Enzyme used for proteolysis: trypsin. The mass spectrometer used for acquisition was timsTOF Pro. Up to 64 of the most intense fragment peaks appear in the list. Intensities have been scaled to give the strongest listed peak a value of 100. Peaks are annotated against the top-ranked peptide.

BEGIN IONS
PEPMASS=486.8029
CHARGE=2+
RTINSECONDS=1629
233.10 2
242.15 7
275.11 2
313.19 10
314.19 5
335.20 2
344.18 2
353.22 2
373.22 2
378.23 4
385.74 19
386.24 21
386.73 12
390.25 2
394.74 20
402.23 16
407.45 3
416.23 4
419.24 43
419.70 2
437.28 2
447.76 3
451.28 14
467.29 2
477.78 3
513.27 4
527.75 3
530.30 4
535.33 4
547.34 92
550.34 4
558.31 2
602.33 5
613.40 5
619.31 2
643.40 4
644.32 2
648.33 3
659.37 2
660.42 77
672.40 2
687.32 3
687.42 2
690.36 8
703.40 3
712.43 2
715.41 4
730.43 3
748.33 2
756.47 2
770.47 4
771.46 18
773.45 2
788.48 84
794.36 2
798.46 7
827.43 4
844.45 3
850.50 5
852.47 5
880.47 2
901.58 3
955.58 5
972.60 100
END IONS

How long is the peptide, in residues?
8 amino acid residues.

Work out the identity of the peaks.
419.24: y3 +PFR, 547.34: y4 +K, 660.42: y5 +I, 788.48: y6 +Q, 394.74: y6^2, 451.28: y7^2 +L, 313.19: b3 +ALQ, 771.46: y6-NH3, 972.60: parent, 242.15: LQ internal, 373.22: KPF internal

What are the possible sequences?
ALQIKPFR, probability 0.99

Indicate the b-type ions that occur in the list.
b3.

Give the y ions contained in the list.
y3, y4, y5, y6 and y7.

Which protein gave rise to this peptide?
DNA mismatch repair protein MutS2 (SAMN05444388_11072, A0A1M5SPA9), residues 34 to 41.

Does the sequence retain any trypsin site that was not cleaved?
Zero missed sites.